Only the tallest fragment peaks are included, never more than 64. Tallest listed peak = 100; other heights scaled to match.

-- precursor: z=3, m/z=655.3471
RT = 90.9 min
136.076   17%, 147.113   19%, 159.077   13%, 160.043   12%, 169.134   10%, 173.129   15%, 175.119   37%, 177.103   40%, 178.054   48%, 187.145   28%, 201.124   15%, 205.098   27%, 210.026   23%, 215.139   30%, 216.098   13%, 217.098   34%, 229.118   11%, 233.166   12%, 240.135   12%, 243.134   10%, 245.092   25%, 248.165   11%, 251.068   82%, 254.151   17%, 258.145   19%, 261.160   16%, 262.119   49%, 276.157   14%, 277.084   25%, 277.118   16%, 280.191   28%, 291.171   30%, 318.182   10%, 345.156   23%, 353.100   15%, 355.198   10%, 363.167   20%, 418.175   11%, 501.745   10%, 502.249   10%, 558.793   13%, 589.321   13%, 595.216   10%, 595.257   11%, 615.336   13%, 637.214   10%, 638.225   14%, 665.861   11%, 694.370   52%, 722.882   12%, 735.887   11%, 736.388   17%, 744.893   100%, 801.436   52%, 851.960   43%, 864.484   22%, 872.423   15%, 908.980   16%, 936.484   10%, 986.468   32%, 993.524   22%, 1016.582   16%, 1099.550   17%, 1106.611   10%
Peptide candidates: not identified

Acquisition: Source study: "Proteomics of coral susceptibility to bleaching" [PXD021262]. The sample: organism: Montipora capitata; material: coral tissue and skeletal matrix. Enzymatic digestion was performed using trypsin. Acquisition: HCD on Q Exactive.